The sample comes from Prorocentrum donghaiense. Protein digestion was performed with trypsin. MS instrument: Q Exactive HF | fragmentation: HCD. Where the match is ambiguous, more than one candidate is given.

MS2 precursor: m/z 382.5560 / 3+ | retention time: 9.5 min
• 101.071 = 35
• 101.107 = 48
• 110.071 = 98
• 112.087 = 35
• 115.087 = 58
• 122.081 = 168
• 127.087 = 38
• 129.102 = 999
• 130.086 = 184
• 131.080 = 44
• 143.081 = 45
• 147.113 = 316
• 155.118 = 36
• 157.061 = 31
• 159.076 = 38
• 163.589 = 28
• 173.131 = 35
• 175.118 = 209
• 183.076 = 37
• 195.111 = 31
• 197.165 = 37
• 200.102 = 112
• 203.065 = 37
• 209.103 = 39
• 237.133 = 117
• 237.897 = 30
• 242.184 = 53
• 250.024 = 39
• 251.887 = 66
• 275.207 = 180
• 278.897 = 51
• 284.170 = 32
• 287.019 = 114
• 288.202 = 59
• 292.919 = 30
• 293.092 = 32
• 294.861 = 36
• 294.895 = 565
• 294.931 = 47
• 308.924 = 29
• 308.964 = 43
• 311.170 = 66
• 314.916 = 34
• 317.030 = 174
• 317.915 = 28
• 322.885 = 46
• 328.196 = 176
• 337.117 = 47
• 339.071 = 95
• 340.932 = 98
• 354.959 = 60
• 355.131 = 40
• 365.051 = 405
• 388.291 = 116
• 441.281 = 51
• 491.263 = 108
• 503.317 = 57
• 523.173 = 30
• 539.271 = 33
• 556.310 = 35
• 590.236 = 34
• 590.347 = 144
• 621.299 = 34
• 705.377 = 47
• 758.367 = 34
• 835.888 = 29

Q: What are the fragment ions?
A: immonium Q 101.071, a1 101.107, y1-H2O 129.102, y1-NH3 130.086, y1 147.113, y2 275.207, b3-NH3 311.170, b3 328.196, y3 388.291, b4 441.281, y4 503.317, b5 556.310, y5 590.347, y6 705.377, b7 758.367

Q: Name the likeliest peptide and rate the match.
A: KAQLDSDIKK
Confidence in the match: 0.99
Also possible: nothing close

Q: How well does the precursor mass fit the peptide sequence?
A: Theoretical m/z = 382.5557, thus error = +0.9 ppm.

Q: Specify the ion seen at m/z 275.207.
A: The identity of the m/z 275.207 peak is y2: the last 2 residues (KK), charge 1+.

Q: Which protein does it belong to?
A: Uncharacterized protein (PCOR1329_LOCUS59557, A0ABN9VR52, Prorocentrum cordatum), residues 101 to 110; the same sequence is also encoded elsewhere (other genes: 2).

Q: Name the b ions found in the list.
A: b3, b4, b5 and b7.